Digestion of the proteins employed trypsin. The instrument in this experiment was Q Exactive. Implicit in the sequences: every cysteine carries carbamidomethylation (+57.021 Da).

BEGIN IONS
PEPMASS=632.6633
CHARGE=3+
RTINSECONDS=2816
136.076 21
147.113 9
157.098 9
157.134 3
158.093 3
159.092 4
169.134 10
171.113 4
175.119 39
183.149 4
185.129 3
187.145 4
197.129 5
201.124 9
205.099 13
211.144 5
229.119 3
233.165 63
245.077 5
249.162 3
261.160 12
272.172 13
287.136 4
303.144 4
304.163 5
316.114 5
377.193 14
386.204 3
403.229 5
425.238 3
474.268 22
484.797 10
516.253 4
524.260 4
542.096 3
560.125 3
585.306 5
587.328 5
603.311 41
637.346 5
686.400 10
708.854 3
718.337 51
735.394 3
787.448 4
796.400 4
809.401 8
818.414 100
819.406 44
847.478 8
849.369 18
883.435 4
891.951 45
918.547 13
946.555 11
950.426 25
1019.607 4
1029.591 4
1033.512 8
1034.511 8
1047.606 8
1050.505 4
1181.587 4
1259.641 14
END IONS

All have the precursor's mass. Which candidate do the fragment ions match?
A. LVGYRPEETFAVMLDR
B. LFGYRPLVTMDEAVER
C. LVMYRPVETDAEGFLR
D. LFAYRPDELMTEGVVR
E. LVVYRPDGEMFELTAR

B, LFGYRPLVTMDEAVER. Matched b and y ion counts: 4 for A, 16 for B, 2 for C, 4 for D and 2 for E.

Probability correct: 0.99
Annotated peaks: 136.076 -> imm Y; 158.093 -> y1-NH3; 171.113 -> internal-AV; 175.119 -> y1; 183.149 -> internal-PL-CO; 201.124 -> internal-VT; 205.099 -> internal-FG; 211.144 -> internal-PL; 229.119 -> internal-VE; 233.165 -> a2; 245.077 -> internal-DE; 261.160 -> b2; 287.136 -> y2-NH3; 304.163 -> y2; 316.114 -> internal-DEA; 377.193 -> internal-GYR; 386.204 -> y3-NH3; 403.229 -> y3; 474.268 -> y4; 516.253 -> y9-H2O²⁺; 524.260 -> internal-FGYR; 585.306 -> y5-H2O; 603.311 -> y5; 637.346 -> b5; 718.337 -> y6; 809.401 -> y14-H2O²⁺; 818.414 -> y14²⁺; 847.478 -> b7; 849.369 -> y7; 883.435 -> y15-NH3²⁺; 891.951 -> y15²⁺; 946.555 -> b8; 950.426 -> y8; 1019.607 -> a9; 1029.591 -> b9-H2O; 1047.606 -> b9; 1259.641 -> y11